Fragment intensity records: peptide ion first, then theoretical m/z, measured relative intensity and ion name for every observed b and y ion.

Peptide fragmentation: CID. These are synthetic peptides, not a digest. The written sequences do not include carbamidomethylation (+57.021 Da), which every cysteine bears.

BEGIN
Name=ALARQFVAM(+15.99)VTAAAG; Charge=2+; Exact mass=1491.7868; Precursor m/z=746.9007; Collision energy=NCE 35
mass, int, Ion
390.198, 2, y5+
489.267, 2, y6+
552.305, 2, b10++
602.829, 8, b11++
619.322, 1, y12++
636.302, 9, y7+
638.348, 24, b12++
654.840, 2, y13++
673.866, 55, b13++
687.394, 7, b6+
707.339, 5, y8+
709.385, 100, b14++
711.382, 4, y14++
786.462, 8, b7+
806.408, 1, y9+
857.499, 4, b8+
1004.535, 4, b9+
1103.603, 7, b10+
1204.651, 4, b11+
1275.688, 2, b12+
END

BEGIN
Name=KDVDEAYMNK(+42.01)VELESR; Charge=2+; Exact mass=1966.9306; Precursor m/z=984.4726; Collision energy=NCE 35
mass, int, Ion
343.198, 4, b3+
391.194, 10, y3+
458.225, 18, b4+
504.278, 28, y4+
508.772, 5, y8++
587.267, 8, b5+
633.320, 45, y5+
655.824, 1, y10++
658.304, 17, b6+
668.316, 1, b11++
732.389, 39, y6+
755.864, 3, y12++
789.379, 2, b13++
813.377, 2, y13++
821.368, 26, b7+
853.901, 1, b14++
862.912, 2, y14++
897.417, 1, b15++
902.494, 26, y7+
920.425, 9, y15++
952.408, 52, b8+
1016.537, 69, y8+
1066.451, 10, b9+
1147.578, 83, y9+
1236.557, 24, b10+
1310.641, 100, y10+
1335.625, 37, b11+
1381.678, 63, y11+
1464.667, 23, b12+
1510.721, 62, y12+
1577.752, 14, b13+
1625.748, 23, y13+
1706.794, 19, b14+
1724.816, 14, y14+
1793.826, 5, b15+
1839.843, 10, y15+
END

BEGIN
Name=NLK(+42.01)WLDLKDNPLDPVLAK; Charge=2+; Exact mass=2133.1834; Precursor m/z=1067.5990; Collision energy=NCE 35
mass, int, Ion
331.234, 4, y3+
398.240, 20, b3+
527.355, 100, y5+
584.319, 9, b4+
584.822, 8, b9++
642.382, 9, y6+
697.403, 8, b5+
719.401, 1, y13++
746.912, 1, b12++
755.466, 1, y7+
775.943, 1, y14++
804.425, 3, b13++
812.430, 9, b6+
852.519, 22, y8+
868.983, 10, y15++
902.486, 5, b15++
925.514, 14, b7+
954.035, 16, y16++
959.028, 5, b16++
966.562, 27, y9+
994.546, 11, b17++
1010.578, 5, y17++
1053.609, 4, b8+
1081.589, 16, y10+
1168.636, 16, b9+
1209.684, 17, y11+
1282.679, 20, b10+
1322.768, 26, y12+
1379.732, 3, b11+
1437.795, 21, y13+
1492.816, 7, b12+
1550.879, 13, y14+
1607.843, 96, b13+
1736.958, 9, y15+
1803.964, 3, b15+
1917.048, 2, b16+
END

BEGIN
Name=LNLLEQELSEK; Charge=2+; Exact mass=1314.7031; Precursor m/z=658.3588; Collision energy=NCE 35
mass, int, Ion
228.134, 28, b2+
276.155, 7, y2+
341.218, 39, b3+
363.187, 37, y3+
431.711, 2, y7++
454.302, 17, b4+
476.271, 17, y4+
488.253, 7, y8++
544.795, 33, y9++
583.345, 24, b5+
601.817, 17, y10++
605.314, 24, y5+
711.404, 9, b6+
733.373, 48, y6+
840.446, 9, b7+
862.415, 100, y7+
953.530, 17, b8+
975.499, 67, y8+
1040.562, 4, b9+
1088.583, 52, y9+
1169.605, 9, b10+
1202.626, 4, y10+
END

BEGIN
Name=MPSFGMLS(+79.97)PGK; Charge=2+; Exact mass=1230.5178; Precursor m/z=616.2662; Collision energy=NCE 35
mass, int, Ion
204.134, 2, y2+
229.101, 12, b2+
301.187, 57, y3+
316.133, 9, b3+
356.659, 7, y6++
385.169, 2, y7++
458.704, 7, y8++
463.201, 22, b4+
468.185, 32, y4+
502.220, 79, y9++
520.222, 11, b5+
550.746, 100, y10++
581.269, 22, y5+
651.263, 12, b6+
712.310, 12, y6+
764.347, 14, b7+
769.331, 67, y7+
916.400, 22, y8+
931.345, 2, b8+
1003.432, 49, y9+
1085.420, 11, b10+
1100.485, 35, y10+
END

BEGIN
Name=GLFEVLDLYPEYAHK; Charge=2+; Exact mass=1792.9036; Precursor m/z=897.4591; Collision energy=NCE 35
mass, int, Ion
284.172, 3, y2+
318.181, 2, b3+
355.209, 4, y3+
447.224, 7, b4+
510.761, 2, y8++
518.272, 13, y4+
546.292, 13, b5+
568.275, 1, y9++
647.315, 3, y5+
659.376, 13, b6+
674.351, 2, y11++
738.872, 8, y12++
744.367, 100, y6+
774.403, 19, b7+
812.406, 13, y13++
824.406, 3, b14++
868.948, 2, y14++
887.487, 17, b8+
907.431, 55, y7+
1020.515, 28, y8+
1050.551, 32, b9+
1135.542, 46, y9+
1248.626, 40, y10+
1276.646, 2, b11+
1347.694, 9, y11+
1439.709, 3, b12+
1476.737, 2, y12+
1510.746, 3, b13+
1647.805, 3, b14+
END

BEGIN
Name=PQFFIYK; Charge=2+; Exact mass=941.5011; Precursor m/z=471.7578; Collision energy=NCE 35
mass, int, Ion
147.113, 6, y1+
226.119, 34, b2+
310.176, 19, y2+
373.187, 11, b3+
423.260, 7, y3+
520.255, 9, b4+
570.329, 15, y4+
633.340, 14, b5+
717.397, 100, y5+
796.403, 11, b6+
845.456, 26, y6+
END

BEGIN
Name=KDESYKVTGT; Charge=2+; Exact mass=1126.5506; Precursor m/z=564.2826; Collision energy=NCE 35
mass, int, Ion
177.087, 3, y2+
244.129, 11, b2+
278.135, 7, y3+
373.172, 10, b3+
377.203, 5, y4+
425.719, 7, b7++
442.722, 6, y8++
460.204, 6, b4+
476.243, 39, b8++
500.235, 2, y9++
504.753, 39, b9++
505.298, 36, y5+
623.267, 30, b5+
668.361, 15, y6+
751.362, 31, b6+
755.393, 30, y7+
850.430, 57, b7+
884.436, 39, y8+
951.478, 11, b8+
999.463, 100, y9+
1008.500, 4, b9+
END

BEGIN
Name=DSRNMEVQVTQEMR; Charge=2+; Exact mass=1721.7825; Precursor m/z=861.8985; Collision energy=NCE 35
mass, int, Ion
306.159, 3, y2+
664.308, 2, y5+
733.293, 3, b6+
760.869, 1, y12++
763.377, 2, y6+
804.385, 100, y13++
832.362, 2, b7+
891.435, 3, y7+
960.420, 1, b8+
990.504, 6, y8+
1059.489, 2, b9+
1119.546, 2, y9+
1250.587, 1, y10+
1364.630, 2, y11+
1417.638, 4, b12+
1548.678, 1, b13+
END

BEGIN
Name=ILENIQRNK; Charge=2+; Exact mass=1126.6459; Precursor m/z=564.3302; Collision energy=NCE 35
mass, int, Ion
227.175, 29, b2+
261.156, 9, y2+
329.703, 2, y5++
356.218, 7, b3+
386.725, 31, y6++
417.257, 34, y3+
434.256, 6, b7++
451.246, 89, y7++
470.261, 18, b4+
491.277, 6, b8++
507.788, 100, y8++
545.315, 60, y4+
583.345, 9, b5+
658.399, 25, y5+
711.404, 2, b6+
772.442, 56, y6+
867.505, 21, b7+
901.485, 69, y7+
981.548, 15, b8+
1014.569, 4, y8+
END

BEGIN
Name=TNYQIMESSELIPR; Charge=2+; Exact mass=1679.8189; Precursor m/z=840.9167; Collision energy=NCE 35
mass, int, Ion
272.172, 46, y2+
379.161, 3, b3+
385.256, 27, y3+
498.340, 9, y4+
507.220, 4, b4+
620.304, 12, b5+
627.382, 8, y5+
651.840, 3, y11++
714.414, 13, y6+
733.371, 15, y12++
751.344, 6, b6+
801.446, 22, y7+
880.387, 9, b7+
930.489, 15, y8+
967.419, 4, b8+
1054.451, 3, b9+
1061.530, 39, y9+
1174.614, 13, y10+
1183.494, 9, b10+
1296.578, 33, b11+
1302.672, 7, y11+
1409.662, 100, b12+
1465.736, 4, y12+
1506.714, 3, b13+
END